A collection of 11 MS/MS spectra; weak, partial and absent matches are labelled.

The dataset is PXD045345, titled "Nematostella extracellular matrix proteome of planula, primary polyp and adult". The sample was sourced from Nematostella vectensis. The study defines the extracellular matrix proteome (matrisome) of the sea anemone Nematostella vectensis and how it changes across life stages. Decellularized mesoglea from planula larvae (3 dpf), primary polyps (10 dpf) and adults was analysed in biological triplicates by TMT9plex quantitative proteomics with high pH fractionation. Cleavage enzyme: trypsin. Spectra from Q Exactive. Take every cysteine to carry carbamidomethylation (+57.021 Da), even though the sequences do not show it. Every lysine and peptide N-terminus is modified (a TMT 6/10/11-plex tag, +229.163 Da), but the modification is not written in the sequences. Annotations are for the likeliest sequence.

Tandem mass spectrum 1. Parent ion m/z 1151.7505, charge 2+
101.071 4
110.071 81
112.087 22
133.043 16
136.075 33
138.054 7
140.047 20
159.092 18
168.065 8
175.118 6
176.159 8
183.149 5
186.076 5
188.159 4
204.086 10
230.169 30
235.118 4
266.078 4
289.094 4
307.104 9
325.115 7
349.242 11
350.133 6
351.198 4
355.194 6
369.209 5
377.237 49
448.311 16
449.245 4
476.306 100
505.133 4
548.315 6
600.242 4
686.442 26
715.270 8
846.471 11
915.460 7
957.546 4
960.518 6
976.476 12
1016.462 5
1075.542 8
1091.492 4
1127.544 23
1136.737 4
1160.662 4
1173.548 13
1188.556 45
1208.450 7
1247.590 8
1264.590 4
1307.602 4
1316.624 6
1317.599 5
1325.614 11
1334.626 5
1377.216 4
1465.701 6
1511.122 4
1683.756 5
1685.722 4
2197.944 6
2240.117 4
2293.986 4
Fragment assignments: -
Candidates, best first: unidentified

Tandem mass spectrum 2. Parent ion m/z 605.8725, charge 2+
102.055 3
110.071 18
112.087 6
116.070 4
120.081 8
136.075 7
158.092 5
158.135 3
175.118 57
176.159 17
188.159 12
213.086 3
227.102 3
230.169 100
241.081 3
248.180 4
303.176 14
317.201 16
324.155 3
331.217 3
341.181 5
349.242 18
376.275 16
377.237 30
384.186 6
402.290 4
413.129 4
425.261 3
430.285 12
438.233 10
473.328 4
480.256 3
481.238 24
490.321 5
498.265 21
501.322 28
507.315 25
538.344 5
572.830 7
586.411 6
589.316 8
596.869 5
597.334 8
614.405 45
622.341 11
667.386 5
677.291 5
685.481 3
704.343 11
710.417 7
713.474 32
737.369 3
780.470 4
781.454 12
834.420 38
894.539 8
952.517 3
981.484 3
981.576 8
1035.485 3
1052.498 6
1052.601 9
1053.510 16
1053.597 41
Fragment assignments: 175.118 (y_1 +R); 498.265 (y_4 +PPE); 597.334 (y_5 +V); 710.417 (y_6 +I); 781.454 (y_7 +A); 894.539 (y_8 +L); 317.201 (b_1 +S); 430.285 (b_2 +L); 501.322 (b_3 +A); 614.405 (b_4 +I); 713.474 (b_5 +V); 158.092 (y_1-17); 384.186 (y_3-17); 480.256 (y_4-18); 481.238 (y_4-17); 402.290 (a_2); 473.328 (a_3); 586.411 (a_4); 685.481 (a_5); 596.869 (p-18^2+); 324.155 (internal PPE); 102.055 (Imm-E); 112.087 (Imm-R-17); 230.169 (tag ion)
Candidates, best first: {"SLAIVPPER": 0.95}
PTMs: only the fixed ones
Backbone bonds with an ion: 6 of 8
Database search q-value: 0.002

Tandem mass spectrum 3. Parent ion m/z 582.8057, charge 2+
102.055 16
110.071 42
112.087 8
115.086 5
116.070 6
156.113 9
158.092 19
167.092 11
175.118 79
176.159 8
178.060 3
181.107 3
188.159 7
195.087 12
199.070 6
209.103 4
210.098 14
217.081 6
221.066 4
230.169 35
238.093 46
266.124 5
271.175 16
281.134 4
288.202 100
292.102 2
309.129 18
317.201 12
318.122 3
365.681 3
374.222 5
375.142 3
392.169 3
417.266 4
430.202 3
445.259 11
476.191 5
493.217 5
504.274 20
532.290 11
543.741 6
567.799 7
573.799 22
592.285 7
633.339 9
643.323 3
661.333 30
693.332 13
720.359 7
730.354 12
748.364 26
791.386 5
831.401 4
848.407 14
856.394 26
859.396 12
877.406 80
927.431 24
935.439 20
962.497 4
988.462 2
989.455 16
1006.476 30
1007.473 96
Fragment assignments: 175.118 (y_1 +R); 288.202 (y_2 +I); 504.274 (y_4 +SE); 791.386 (y_7 +ASE); 848.407 (y_8 +G); 317.201 (b_1 +S); 374.222 (b_2 +G); 445.259 (b_3 +A); 532.290 (b_4 +S); 661.333 (b_5 +E); 748.364 (b_6 +S); 877.406 (b_7 +E); 158.092 (y_1-17); 271.175 (y_2-17); 643.323 (b_5-18); 730.354 (b_6-18); 859.396 (b_7-18); 417.266 (a_3); 633.339 (a_5); 573.799 (p-18^2+); 199.070 (internal SE-18); 217.081 (internal SE); 102.055 (Imm-E); 112.087 (Imm-R-17); 230.169 (tag ion)
Candidates, best first: {"SGASESEIR": 0.98}
PTMs: only the fixed ones
Backbone bonds with an ion: 8 of 8
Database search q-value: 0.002

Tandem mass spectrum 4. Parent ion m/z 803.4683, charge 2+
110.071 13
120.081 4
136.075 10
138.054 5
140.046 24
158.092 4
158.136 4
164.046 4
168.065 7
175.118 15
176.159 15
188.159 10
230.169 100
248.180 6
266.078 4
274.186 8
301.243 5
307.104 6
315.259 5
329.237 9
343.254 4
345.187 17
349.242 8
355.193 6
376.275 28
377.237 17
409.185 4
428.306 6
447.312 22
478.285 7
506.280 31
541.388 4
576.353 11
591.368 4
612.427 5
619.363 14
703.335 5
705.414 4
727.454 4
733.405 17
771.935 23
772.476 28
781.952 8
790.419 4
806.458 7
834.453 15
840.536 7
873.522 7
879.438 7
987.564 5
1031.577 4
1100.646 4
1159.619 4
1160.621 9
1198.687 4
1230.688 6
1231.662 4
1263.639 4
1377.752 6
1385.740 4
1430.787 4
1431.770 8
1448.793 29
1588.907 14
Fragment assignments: -
Candidates, best first: unidentified

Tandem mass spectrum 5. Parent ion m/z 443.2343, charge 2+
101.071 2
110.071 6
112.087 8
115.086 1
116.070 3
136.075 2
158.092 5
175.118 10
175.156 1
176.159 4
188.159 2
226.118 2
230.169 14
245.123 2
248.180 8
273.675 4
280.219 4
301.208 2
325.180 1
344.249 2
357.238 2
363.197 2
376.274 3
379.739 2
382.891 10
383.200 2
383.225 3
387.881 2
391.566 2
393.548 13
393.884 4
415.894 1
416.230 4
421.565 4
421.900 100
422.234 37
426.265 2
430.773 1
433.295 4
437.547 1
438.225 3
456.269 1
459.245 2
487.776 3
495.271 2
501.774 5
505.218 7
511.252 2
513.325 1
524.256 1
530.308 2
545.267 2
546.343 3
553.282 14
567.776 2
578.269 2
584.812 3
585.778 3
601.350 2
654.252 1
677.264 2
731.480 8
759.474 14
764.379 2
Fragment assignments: -
Candidates, best first: none found

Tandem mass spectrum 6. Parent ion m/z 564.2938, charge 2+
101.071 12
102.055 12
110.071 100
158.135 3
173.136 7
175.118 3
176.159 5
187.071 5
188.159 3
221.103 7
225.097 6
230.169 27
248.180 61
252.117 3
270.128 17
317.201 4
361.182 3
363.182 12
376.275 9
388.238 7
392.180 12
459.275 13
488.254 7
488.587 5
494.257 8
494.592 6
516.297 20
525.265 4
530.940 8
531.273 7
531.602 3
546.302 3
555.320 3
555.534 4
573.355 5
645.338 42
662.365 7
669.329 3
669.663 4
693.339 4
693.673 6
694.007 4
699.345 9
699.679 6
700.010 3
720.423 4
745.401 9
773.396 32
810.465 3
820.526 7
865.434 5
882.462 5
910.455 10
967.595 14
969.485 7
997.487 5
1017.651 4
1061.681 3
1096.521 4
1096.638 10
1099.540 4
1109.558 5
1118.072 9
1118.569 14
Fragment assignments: -
Candidates, best first: not identified

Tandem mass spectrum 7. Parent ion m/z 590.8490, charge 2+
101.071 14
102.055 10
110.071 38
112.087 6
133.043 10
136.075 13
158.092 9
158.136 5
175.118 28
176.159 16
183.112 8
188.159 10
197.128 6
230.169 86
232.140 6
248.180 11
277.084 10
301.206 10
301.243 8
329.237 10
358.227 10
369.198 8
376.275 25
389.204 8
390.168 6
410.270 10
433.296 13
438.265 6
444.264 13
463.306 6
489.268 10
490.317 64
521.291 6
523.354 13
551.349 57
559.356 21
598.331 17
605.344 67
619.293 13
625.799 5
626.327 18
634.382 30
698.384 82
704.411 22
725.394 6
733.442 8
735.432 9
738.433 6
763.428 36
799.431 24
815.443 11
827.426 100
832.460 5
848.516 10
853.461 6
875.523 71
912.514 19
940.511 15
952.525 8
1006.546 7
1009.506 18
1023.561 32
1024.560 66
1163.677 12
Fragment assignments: 175.118 (y_1 +R); 358.227 (b_1 +Q); 521.291 (b_2 +Y); 733.442 (b_4 +LV); 158.092 (y_1-17); 101.071 (Imm-Q); 112.087 (Imm-R-17); 136.075 (Imm-Y); 230.169 (tag ion)
Candidates, best first: {"QYLVVSSR": 0.80}

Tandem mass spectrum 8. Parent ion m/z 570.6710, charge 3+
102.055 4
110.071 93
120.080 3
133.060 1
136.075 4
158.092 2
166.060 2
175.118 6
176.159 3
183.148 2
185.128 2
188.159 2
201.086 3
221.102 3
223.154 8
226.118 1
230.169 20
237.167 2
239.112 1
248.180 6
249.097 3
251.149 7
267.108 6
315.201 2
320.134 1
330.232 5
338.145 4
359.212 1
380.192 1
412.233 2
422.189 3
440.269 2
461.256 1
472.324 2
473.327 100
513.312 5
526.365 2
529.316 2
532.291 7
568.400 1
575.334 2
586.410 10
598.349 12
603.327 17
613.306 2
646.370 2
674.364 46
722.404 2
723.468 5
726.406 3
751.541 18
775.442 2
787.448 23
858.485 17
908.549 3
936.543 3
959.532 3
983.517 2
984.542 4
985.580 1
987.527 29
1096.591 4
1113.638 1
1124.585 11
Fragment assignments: 473.327 (y_2 +PK); 237.167 (y_2^2+); 586.410 (y_3 +L); 723.468 (y_4 +H); 461.256 (b_3 +SSG); 532.291 (b_4 +A); 603.327 (b_5 +A); 674.364 (b_6 +A); 787.448 (b_7 +L); 858.485 (b_8 +A); 987.527 (b_9 +E); 1124.585 (b_10 +H); 568.400 (y_3-18); 575.334 (a_5); 646.370 (a_6); 959.532 (a_9); 1096.591 (a_10); 185.128 (internal AL); 201.086 (internal AE); 223.154 (internal HL-28); 239.112 (internal EH-28); 249.097 (internal EH-18); 251.149 (internal HL); 267.108 (internal EH); 320.134 (internal AEH-18); 338.145 (internal AEH); 380.192 (internal EHL); 102.055 (Imm-E); 110.071 (Imm-H); 230.169 (tag ion)
Candidates, best first: {"SSGAAALAEHLPK": 0.98}
PTMs: only the fixed ones
Backbone bonds with an ion: 9 of 12
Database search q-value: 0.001

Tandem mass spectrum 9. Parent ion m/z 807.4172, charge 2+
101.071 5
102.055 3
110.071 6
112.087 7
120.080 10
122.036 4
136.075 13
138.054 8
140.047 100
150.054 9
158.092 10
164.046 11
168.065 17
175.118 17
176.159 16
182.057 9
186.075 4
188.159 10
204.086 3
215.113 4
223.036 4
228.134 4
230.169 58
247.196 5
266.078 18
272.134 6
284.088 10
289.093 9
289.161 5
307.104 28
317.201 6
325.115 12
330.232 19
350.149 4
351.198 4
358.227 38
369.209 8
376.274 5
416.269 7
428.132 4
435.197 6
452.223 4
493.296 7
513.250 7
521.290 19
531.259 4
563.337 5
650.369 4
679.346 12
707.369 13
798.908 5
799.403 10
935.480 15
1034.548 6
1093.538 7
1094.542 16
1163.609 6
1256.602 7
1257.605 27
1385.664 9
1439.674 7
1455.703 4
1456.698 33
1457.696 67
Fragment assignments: 175.118 (y_1 +R); 289.161 (y_3 +GG); 452.223 (y_4 +Y); 679.346 (y_6 +VQ); 1093.538 (y_9 +WVE); 1256.602 (y_10 +Y); 358.227 (b_1 +Q); 521.290 (b_2 +Y); 707.369 (b_3 +W); 935.480 (b_5 +VE); 1034.548 (b_6 +V); 158.092 (y_1-17); 215.113 (y_2-17); 272.134 (y_3-17); 435.197 (y_4-17); 330.232 (a_1); 493.296 (a_2); 798.908 (p-17^2+); 101.071 (Imm-Q); 102.055 (Imm-E); 112.087 (Imm-R-17); 136.075 (Imm-Y); 230.169 (tag ion)
Candidates, best first: {"QYWVEVQYGGR": 0.98}
PTMs: only the fixed ones
Backbone bonds with an ion: 8 of 10
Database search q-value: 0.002

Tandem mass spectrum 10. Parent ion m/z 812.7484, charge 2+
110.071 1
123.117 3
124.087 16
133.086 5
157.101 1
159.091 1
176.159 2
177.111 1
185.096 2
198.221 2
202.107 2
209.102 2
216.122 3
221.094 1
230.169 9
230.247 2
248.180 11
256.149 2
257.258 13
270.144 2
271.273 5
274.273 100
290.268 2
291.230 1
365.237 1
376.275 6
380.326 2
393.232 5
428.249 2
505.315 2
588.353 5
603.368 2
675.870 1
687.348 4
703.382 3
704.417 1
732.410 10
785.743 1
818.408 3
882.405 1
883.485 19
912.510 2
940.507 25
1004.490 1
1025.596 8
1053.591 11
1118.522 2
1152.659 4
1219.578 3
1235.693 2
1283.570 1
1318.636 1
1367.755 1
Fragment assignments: -
Candidates, best first: none found

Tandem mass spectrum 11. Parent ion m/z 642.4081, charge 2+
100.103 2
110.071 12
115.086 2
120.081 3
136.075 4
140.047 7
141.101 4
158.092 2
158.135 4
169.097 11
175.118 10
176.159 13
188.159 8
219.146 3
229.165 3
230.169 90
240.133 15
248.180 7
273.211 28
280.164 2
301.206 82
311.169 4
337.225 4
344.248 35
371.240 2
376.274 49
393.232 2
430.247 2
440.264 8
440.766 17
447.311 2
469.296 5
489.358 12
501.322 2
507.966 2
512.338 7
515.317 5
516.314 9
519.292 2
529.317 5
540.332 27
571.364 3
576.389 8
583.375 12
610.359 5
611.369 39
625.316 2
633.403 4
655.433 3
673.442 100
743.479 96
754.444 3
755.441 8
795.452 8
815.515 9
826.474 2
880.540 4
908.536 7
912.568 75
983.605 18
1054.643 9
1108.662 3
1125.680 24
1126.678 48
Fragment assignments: 376.274 (y_1 +K); 489.358 (y_2 +I); 576.389 (y_3 +S); 673.442 (y_4 +P); 337.225 (y_4^2+); 815.515 (y_6 +AA); 912.568 (y_7 +P); 983.605 (y_8 +A); 301.206 (b_1 +A); 469.296 (b_3 +AP); 540.332 (b_4 +A); 611.369 (b_5 +A); 795.452 (b_7 +PS); 908.536 (b_8 +I); 655.433 (y_4-18); 273.211 (a_1); 344.248 (a_2); 512.338 (a_4); 583.375 (a_5); 880.540 (a_8); 633.403 (p-18^2+); 141.101 (internal AP-28); 169.097 (internal AP); 240.133 (internal APA); 311.169 (internal APAA); 230.169 (tag ion)
Candidates, best first: {"AAPAAPSIK": 0.99}
PTMs: only the fixed ones
Backbone bonds with an ion: 8 of 8
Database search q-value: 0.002